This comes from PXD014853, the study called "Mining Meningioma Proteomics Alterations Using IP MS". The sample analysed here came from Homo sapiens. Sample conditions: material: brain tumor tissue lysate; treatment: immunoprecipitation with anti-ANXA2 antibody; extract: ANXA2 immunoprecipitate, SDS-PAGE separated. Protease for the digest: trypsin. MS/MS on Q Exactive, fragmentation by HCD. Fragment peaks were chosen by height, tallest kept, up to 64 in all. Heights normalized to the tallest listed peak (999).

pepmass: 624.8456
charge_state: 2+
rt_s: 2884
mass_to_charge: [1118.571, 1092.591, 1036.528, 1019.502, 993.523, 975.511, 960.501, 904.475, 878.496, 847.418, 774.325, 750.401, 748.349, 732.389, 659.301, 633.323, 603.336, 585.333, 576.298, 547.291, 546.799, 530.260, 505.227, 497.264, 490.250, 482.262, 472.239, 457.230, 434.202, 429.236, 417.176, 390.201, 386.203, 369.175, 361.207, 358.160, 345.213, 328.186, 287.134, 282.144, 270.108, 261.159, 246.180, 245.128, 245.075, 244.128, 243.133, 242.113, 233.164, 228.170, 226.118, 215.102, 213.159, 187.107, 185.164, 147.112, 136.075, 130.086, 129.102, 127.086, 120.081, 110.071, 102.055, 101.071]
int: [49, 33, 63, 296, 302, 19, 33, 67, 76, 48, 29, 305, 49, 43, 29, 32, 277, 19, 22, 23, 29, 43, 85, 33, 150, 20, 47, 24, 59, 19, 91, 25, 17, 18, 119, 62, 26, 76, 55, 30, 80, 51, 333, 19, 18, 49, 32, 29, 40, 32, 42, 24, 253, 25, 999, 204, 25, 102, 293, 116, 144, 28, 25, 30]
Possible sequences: unassigned